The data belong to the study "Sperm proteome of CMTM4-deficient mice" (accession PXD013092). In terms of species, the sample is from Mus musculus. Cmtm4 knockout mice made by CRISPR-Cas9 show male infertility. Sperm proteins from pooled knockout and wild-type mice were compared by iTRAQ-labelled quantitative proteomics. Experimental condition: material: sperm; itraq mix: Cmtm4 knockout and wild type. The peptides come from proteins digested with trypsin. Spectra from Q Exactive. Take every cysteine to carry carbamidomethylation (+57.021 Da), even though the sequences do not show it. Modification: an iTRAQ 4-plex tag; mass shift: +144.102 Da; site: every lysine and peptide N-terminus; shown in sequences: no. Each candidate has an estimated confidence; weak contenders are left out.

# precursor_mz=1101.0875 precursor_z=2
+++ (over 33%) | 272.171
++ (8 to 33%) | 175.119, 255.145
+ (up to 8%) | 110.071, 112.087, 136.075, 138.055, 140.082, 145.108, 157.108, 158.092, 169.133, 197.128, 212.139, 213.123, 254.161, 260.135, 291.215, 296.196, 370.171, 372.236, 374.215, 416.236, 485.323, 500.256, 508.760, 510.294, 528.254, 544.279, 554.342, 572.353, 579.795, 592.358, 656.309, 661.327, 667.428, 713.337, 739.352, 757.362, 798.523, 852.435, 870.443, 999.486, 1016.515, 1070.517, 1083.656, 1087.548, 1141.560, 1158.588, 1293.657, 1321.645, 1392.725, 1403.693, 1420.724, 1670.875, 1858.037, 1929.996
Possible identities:
1. DREQTLEAAYVPVVVDPR - secure
PTMs: only the fixed ones | Formula: C94[13C]3H157N26[15N]O31 | Share of listed intensity explained: 84% | Observed mass: 2200.160 Da | Residues the ladder does not order: E3-E7, P12-D16
Interpreted peaks: 112.087: imm. R-17, 136.075: imm. Y, 145.108: whole tag, 157.108: y1-18, 158.092: y1-17, 169.133: internal VP-28, 175.119: y1, 197.128: internal VP, 254.161: y2-18, 255.145: y2-17, 260.135: b1, 272.171: y2, 296.196: internal VPV, 370.171: y3-17, 416.236: b2, 510.294: internal PVVVD, 528.254: b3-17, 579.795: b9^2, 656.309: b4-17, 661.327: b10^2, 757.362: b5-17, 870.443: b6-17, 999.486: b7-17, 1016.515: b7, 1070.517: b8-17, 1087.548: b8, 1141.560: b9-17, 1158.588: b9, 1293.657: a10, 1321.645: b10, 1392.725: a11, 1403.693: b11-17, 1420.724: b11, 1929.996: b16